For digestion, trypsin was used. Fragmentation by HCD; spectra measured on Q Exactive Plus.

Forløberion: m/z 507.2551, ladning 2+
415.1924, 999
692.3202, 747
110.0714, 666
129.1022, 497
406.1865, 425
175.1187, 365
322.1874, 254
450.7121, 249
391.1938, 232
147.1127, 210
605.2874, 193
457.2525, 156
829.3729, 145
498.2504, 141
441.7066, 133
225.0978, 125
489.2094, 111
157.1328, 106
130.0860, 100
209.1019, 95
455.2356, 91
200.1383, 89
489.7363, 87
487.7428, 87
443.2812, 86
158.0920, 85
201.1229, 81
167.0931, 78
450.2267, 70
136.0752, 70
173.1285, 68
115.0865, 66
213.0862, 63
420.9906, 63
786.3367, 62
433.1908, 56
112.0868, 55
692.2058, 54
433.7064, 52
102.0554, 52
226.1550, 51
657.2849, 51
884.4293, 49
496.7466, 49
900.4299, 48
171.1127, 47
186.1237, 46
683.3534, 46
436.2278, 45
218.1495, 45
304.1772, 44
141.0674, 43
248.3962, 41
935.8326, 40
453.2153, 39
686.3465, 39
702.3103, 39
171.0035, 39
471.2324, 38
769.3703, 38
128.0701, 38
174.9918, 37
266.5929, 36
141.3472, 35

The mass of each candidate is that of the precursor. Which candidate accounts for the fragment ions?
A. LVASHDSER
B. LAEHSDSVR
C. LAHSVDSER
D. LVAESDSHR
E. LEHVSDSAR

The answer is LAHSVDSER, option C.

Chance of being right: 99%
Peak assignments: {"415.1924": "y7^2", "692.3202": "y6", "110.0714": "imm. H", "406.1865": "y7-H2O^2", "175.1187": "y1", "322.1874": "b3", "450.7121": "y8^2", "391.1938": "y3", "605.2874": "y5", "829.3729": "y7", "498.2504": "precursor-H2O^2", "441.7066": "y8-H2O^2", "225.0978": "int(HS)", "157.1328": "a2", "209.1019": "int(AH)", "158.0920": "y1-NH3", "112.0868": "imm. R-NH3", "102.0554": "imm. E", "304.1772": "b3-H2O"}